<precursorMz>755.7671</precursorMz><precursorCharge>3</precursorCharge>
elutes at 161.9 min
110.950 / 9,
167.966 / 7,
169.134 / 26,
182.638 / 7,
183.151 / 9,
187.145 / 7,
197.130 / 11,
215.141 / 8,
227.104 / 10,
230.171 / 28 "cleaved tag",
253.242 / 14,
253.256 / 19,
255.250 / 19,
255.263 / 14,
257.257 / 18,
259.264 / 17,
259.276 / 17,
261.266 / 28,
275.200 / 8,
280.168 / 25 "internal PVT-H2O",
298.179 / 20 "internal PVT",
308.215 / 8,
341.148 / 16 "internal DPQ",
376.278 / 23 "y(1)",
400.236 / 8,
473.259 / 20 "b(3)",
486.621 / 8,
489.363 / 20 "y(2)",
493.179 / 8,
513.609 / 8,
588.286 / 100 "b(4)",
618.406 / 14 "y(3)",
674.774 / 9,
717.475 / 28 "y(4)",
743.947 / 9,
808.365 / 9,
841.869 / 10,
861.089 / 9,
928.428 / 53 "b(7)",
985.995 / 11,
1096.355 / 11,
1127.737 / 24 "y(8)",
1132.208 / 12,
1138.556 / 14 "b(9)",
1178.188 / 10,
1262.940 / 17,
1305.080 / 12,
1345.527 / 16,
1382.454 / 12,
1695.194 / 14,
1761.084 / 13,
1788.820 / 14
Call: [TMT6plex]-GADDPQDPLPVTIVELK[TMT6plex] 90%
Formula: C96[13C]8H171N21[15N]2O32
Calculated mass: 2264.2670 Da
Precursor error: +5.5 ppm
Cleavages seen: 8 of 16
Residues whose order the peaks leave open: G1-D3, P5-D7, P8-L9, P10-I13

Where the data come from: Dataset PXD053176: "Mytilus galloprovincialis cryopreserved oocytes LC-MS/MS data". The sample is from Mytilus galloprovincialis. Sample conditions: material: oocytes; multiplexed conditions: seawater control, DMSO 1.5 M, ethylene glycol 1.5 M, each cryoprotectant with flash freezing or monitored slow freezing; fraction: 3. The proteins had been digested by trypsin. The data come from LTQ Orbitrap Elite.